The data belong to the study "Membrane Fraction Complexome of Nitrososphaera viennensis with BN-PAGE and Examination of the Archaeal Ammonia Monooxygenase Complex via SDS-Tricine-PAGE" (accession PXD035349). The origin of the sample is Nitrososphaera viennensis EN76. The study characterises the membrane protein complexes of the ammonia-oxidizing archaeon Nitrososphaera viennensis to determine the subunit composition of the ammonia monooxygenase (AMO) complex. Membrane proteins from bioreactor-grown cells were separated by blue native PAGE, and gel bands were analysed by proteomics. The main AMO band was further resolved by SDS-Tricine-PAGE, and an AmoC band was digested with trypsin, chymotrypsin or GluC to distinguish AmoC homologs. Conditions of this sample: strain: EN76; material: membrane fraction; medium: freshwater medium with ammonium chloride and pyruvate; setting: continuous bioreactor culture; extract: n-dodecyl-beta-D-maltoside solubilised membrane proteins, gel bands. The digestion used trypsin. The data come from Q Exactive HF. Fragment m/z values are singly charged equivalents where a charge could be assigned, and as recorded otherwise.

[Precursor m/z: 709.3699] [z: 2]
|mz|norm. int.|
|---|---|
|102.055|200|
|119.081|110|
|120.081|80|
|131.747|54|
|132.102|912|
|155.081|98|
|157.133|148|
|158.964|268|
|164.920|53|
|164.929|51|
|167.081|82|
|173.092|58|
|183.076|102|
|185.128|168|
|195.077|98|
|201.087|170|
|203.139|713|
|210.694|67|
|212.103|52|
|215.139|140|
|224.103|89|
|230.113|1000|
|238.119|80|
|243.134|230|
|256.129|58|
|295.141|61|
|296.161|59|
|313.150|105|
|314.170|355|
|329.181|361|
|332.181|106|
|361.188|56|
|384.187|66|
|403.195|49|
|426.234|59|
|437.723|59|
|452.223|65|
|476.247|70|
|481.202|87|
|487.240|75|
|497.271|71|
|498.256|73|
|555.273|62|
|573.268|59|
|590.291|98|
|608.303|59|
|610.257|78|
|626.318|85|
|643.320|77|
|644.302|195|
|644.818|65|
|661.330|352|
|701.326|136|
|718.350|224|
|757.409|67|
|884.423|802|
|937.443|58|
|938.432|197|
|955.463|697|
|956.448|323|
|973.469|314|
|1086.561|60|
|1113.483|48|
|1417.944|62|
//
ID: TQVFNAGPSAIEAL (firm, 99%)
Chemical formula: C63H100N16O21
Precursor error: +0.2 ppm
Intensity explained: 78%
Organism: Nitrososphaera viennensis
Peptide ends: one end was not made by the enzyme
Order not fixed by the main ion series: T1-Q2, P8-A10
Fragment assignments:
b2: 230.113
y1: 132.102
b9-H2O: 884.423
y2: 203.139
b10-H2O: 955.463
b3: 329.181
y3-H2O: 314.170
b6: 661.330
b10-NH3: 956.448
b10: 973.469
internal IE: 243.134
b7: 718.350
imm. E: 102.055
b6-NH3: 644.302
internal EA: 201.087
y2-H2O: 185.128
internal IE-CO: 215.139
b7-NH3: 701.326
y3: 332.181
internal AGPS: 313.150
internal EA-H2O: 183.076
b5: 590.291
internal GP: 155.081
imm. F: 120.081
internal PSA-H2O: 238.119
b6-H2O: 643.320
internal PSAIE: 498.256
b4: 476.247
y8: 757.409
b11: 1086.561
b5-NH3: 573.268
internal PSA: 256.129
internal EA-CO: 173.092
internal VFN: 361.188
b2-H2O: 212.103